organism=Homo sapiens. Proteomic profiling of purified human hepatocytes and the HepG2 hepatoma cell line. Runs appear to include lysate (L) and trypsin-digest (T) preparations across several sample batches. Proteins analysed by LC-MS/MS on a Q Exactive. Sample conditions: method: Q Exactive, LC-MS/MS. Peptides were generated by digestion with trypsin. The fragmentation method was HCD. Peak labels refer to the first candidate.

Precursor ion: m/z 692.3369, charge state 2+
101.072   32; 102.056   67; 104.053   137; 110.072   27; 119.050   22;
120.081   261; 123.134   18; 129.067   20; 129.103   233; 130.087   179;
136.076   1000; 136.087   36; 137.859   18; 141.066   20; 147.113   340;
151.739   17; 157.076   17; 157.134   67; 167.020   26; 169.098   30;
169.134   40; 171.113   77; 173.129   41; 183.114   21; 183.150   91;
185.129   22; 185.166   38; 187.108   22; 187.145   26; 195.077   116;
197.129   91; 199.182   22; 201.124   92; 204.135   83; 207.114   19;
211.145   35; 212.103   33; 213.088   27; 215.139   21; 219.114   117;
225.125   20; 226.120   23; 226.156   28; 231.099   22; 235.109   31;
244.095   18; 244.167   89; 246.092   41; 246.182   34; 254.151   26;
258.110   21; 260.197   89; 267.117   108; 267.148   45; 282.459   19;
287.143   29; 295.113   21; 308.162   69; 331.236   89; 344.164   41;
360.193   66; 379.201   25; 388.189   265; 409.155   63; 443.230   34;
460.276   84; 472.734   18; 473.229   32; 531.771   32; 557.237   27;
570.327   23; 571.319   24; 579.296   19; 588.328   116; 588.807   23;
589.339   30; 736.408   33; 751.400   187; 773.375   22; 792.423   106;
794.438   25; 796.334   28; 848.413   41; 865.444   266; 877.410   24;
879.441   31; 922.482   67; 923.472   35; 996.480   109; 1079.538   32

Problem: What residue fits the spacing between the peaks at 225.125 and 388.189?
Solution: Taking the difference yields 163.064, in agreement with tyrosine (Y), residue mass 163.063.

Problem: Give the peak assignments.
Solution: 101.072 -> imm(Q), 102.056 -> imm(E), 104.053 -> imm(M), 129.103 -> y1-H2O, 130.087 -> y1-NH3, 136.076 -> imm(Y), 147.113 -> y1, 157.134 -> internal AL-CO, 185.129 -> internal AL, 197.129 -> a2, 207.114 -> b2-H2O, 225.125 -> b2, 246.092 -> internal MN, 258.110 -> internal QE, 260.197 -> y2, 267.117 -> internal YM-CO, 295.113 -> internal YM, 331.236 -> y3, 360.193 -> a3, 388.189 -> b3, 409.155 -> internal YMN, 460.276 -> y4, 570.327 -> y5-H2O, 571.319 -> y5-NH3, 588.328 -> y5, 751.400 -> y6, 796.334 -> b6, 848.413 -> y7-NH3, 865.444 -> y7, 996.480 -> y8

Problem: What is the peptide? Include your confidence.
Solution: (-17.03)-QLYMNYQEALK
Match confidence: 99%

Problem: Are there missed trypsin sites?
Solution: There are none.

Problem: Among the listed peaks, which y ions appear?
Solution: y1, y2, y3, y4, y5, y6, y7 and y8.

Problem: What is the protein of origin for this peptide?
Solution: Ras-associated and pleckstrin homology domains-containing protein 1 (RAPH1, Q70E73), residues 508 to 518.